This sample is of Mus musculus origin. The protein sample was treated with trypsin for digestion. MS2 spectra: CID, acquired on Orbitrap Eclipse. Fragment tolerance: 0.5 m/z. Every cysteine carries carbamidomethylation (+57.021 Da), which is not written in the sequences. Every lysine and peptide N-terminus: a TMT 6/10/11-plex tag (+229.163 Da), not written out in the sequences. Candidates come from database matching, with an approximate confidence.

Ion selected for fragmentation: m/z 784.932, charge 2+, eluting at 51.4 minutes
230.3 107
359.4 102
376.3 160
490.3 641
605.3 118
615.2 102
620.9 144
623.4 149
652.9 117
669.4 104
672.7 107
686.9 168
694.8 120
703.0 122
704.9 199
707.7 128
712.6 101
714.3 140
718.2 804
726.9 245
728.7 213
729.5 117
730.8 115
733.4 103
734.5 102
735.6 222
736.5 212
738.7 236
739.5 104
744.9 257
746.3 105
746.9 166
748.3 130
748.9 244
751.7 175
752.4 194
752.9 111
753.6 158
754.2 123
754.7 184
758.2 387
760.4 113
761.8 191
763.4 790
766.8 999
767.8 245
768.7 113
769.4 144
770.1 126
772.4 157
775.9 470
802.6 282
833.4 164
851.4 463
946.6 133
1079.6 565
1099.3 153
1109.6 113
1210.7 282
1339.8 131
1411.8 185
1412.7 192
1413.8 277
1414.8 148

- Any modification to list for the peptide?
  None to report.

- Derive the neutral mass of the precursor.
  Using (m/z − 1.00728) × 2, the mass is 1567.849 Da.

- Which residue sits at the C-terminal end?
  Lysine (K)

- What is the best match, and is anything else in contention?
  ETYLDLDNK (high, 99%)

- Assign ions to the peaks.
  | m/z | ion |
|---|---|
| 359.4 | b1 or y1-NH3 |
| 376.3 | y1 |
| 490.3 | y2 |
| 605.3 | y3 or b3-H2O |
| 623.4 | b3 |
| 718.2 | y4 |
| 775.9 | parent-H2O++ |
| 833.4 | y5 |
| 851.4 | b5 |
| 946.6 | y6 |
| 1079.6 | b7 |
| 1109.6 | y7 |
| 1210.7 | y8 |